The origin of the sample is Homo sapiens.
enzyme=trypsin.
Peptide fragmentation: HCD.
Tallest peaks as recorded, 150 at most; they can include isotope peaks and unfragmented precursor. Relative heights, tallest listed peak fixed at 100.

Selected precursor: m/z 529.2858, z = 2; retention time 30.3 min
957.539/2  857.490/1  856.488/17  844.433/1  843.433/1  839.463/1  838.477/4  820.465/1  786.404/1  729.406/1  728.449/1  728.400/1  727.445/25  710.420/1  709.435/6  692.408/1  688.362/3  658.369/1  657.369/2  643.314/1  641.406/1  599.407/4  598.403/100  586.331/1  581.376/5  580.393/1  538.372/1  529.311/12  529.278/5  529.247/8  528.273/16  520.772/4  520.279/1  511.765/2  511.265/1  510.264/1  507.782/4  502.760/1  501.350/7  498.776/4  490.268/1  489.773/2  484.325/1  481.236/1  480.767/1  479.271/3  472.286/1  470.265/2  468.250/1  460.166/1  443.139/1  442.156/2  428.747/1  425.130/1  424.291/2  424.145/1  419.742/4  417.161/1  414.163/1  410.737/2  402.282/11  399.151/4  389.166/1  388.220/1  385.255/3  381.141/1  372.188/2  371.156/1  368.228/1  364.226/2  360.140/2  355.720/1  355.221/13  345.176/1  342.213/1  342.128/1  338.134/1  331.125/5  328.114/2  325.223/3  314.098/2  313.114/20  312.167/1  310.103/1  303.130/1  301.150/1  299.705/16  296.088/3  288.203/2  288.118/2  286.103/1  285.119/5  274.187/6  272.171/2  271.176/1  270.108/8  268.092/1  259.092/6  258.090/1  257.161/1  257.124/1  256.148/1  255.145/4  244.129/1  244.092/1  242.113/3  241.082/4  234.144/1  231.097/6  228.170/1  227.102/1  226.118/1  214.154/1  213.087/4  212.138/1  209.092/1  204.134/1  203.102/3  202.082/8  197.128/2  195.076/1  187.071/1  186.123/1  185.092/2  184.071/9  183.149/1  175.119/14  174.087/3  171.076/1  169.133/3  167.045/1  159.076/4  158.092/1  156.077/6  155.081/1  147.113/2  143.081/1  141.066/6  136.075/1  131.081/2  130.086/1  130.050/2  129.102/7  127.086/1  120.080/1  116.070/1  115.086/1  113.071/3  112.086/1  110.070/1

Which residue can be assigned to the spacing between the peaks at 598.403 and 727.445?
The peaks are 129.042 apart, matching glutamate (E) with residue mass 129.043.

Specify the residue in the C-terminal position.
Arginine, i.e. R.

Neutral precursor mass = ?
It comes to 1056.557 Da, via (m/z − 1.00728) × 2.

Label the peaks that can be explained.
175.119  y1
274.187  y2
402.282  y3
501.350  y4
598.403  y5
299.705  y5++
727.445  y6
364.226  y6++
856.488  y7
428.747  y7++
957.539  y8
479.271  y8++
202.082  b2
331.125  b3
460.166  b4
158.092  y1-NH3
257.161  y2-NH3
385.255  y3-NH3
484.325  y4-NH3
581.376  y5-NH3
709.435  y6-H2O
710.420  y6-NH3
355.221  y6-H2O++
838.477  y7-H2O
839.463  y7-NH3
419.742  y7-H2O++
470.265  y8-H2O++
184.071  b2-H2O
313.114  b3-H2O
442.156  b4-H2O
174.087  a2
303.130  a3
520.279  p-H2O++
520.772  p-NH3++
169.133  int PV-CO
197.128  int PV
203.102  int TE-CO
209.092  int EP-H2O
213.087  int TE-H2O
227.102  int EP
228.170  int VK
231.097  int TE
241.082  int EE-H2O
259.092  int EE
325.223  int PVK
342.128  int TEE-H2O
360.140  int TEE
424.291  int PVKV
112.086  immonium R-NH3
355.720  y6-H2O++ isotope
599.407  y5 isotope
728.449  y6 isotope
857.490  y7 isotope

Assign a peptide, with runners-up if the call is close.
(carb)-GTEEPVKVR
Match probability: 99%

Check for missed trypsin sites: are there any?
1, C-terminal to K7.

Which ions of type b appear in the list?
b2, b3 and b4.

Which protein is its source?
Filamin-C (FLNC, Q14315), residues 518 to 526.